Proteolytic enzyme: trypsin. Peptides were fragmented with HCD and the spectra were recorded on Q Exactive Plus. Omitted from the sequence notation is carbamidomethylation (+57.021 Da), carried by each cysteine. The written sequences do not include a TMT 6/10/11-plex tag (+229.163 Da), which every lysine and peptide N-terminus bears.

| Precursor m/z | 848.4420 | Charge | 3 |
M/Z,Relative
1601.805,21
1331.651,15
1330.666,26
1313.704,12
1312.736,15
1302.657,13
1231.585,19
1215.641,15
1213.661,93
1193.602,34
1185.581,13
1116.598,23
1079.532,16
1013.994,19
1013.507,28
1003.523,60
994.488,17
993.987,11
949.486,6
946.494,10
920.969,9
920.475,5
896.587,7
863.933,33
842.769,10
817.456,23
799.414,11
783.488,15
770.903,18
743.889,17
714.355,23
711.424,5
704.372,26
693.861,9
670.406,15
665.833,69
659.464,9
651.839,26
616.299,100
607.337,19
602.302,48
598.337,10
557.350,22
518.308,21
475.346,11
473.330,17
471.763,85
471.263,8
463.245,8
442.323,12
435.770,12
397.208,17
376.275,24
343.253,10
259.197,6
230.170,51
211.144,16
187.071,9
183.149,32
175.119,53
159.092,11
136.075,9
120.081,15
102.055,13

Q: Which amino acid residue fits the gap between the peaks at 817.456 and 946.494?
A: Measured gap 129.038 versus residue mass 129.043: a match to glutamate (E).

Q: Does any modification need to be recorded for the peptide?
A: No.

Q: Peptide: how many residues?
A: A total of 20 residues.

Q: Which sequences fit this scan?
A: LVDRNDCEVPIGEIGEMLVR
Probability correct: 99%

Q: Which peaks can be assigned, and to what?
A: y1 = 175.119, y4 = 518.308, y6 = 704.372, y7 = 817.456, y8 = 946.494, y9 = 1003.523, y10 = 1116.598, y11 = 1213.661, y11^2 = 607.337, y12 = 1312.736, y14 = 1601.805, y17^2 = 993.987, b1 = 343.253, b2 = 442.323, b3 = 557.350, b6^2 = 471.763, b8 = 1231.585, b8^2 = 616.299, b9 = 1330.666, b9^2 = 665.833, b10^2 = 714.355, b11^2 = 770.903, b12^2 = 799.414, b13^2 = 863.933, b14^2 = 920.475, b16^2 = 1013.507, y11-H2O^2 = 598.337, b6-NH3^2 = 463.245, a9 = 1302.657, p-NH3^3 = 842.769, internal PI-CO = 183.149, internal GE = 187.071, internal PI = 211.144, internal PIGE = 397.208, imm. E = 102.055, tag ion = 230.170, b14^2 iso1 = 920.969, y17^2 iso1 = 994.488

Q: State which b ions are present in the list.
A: b1, b2, b3, b6, b8, b9, b10, b11, b12, b13, b14 and b16.